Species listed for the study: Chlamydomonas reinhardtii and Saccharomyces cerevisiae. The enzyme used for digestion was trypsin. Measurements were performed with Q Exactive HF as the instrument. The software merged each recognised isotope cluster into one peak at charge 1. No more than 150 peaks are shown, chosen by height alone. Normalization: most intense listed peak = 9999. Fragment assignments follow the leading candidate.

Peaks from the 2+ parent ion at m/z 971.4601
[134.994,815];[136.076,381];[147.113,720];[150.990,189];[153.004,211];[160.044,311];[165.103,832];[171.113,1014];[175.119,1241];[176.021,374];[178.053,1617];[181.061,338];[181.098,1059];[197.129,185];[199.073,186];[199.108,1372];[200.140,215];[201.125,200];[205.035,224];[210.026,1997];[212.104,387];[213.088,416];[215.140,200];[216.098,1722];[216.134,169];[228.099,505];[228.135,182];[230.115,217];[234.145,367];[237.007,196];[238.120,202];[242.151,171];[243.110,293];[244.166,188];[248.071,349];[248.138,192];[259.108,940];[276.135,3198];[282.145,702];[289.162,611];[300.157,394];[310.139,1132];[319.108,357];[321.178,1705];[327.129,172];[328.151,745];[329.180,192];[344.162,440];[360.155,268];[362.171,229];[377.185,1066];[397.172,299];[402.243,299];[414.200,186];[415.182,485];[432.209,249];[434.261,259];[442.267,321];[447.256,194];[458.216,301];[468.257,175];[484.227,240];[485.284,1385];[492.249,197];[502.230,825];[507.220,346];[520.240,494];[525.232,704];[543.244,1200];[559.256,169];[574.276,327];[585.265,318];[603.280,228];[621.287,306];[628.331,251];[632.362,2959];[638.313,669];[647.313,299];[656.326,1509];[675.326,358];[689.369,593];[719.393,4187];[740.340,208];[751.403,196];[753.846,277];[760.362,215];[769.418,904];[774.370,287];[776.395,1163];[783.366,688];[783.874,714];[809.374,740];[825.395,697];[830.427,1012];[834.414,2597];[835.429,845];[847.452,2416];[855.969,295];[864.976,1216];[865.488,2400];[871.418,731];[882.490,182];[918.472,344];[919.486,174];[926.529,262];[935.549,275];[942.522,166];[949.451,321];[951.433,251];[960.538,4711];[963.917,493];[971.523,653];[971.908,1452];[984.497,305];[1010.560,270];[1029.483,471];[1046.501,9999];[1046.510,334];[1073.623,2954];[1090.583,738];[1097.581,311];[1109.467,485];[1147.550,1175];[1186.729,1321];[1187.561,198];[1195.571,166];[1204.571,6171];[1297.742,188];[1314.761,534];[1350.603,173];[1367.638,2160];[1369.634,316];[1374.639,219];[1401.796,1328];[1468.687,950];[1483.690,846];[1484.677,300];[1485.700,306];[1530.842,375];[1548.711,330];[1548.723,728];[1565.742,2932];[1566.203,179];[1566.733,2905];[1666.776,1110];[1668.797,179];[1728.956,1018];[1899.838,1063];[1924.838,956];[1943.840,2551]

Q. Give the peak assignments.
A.
175.12,y1 +R
289.16,y2 +N
402.24,y3 +L
834.41,y7
949.45,y8 +D
1046.50,y9 +P
1147.55,y10 +T
574.28,y10²⁺
1204.57,y11 +G
1367.64,y12 +Y
1468.69,y13 +T
1565.74,y14 +P
783.37,y14²⁺
1666.78,y15 +T
276.14,b2 +FQ
377.19,b3 +T
1029.48,y9-NH3
1187.56,y11-NH3
1350.60,y12-NH3
675.33,y12-H2O²⁺
1548.71,y14-NH3
774.37,y14-H2O²⁺
825.40,y15-NH3²⁺
259.11,b2-NH3
360.16,b3-NH3
248.14,a2
282.15,internal-TPT-H2O
300.16,internal-TPT
327.13,internal-PDN
344.16,internal-PTY-H2O
362.17,internal-PTY
520.24,internal-PTYGT
136.08,Y immonium
783.87,y14²⁺ iso1
1566.73,y14 iso1

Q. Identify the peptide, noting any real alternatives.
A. FQTPTYGTPDNGNFLNR, probability 99%

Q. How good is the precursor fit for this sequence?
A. +2.0 ppm, based on a calculated m/z of 971.4581.